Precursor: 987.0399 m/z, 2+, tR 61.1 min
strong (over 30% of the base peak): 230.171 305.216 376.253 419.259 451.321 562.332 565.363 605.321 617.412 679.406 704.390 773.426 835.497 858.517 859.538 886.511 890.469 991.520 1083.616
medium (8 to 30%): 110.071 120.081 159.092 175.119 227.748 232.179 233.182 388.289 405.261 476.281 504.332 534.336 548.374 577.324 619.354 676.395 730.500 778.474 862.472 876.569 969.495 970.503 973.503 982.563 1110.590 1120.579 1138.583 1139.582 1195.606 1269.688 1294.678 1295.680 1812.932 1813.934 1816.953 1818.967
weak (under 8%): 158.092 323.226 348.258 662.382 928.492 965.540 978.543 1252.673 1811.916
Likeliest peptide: [+304.2071]-NGEVWTFGVNNK[+304.2071] (0.99)
Modifications: a TMTpro tag on the N-terminus and a TMTpro tag on K12; Error: -0.6 ppm; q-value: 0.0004; Protein: E3 ubiquitin-protein ligase MYCBP2 (MYCBP2, O75592); Protein positions: 699-710; Measured neutral mass: 1972.065 Da
What each peak is: {"b3": 605.32, "b4": 704.39, "y3": 679.41, "y1": 451.32, "cleaved tag": 305.22, "y5": 835.50, "b5": 890.47, "b6": 991.52, "y7": 1083.62, "y2": 565.36, "b1": 419.26, "a4": 676.40, "b8": 1195.61, "y6": 982.56, "a3": 577.32, "a5": 862.47, "y8": 1269.69, "y4": 778.47, "a7": 1110.59, "b6-H2O": 973.50, "b2": 476.28, "b9 13C": 1295.68, "imm. F": 120.08, "b9": 1294.68, "b7 13C": 1139.58, "b7-H2O": 1120.58, "b7": 1138.58, "imm. W": 159.09, "y8-NH3": 1252.67, "y6-NH3": 965.54, "y3-NH3": 662.38}

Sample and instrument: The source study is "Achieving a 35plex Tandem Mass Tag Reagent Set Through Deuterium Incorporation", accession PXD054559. The sample material stems from Homo sapiens. Recorded for this sample: material: cells. Proteins were proteolysed with trypsin. MS2 fragmentation method: HCD.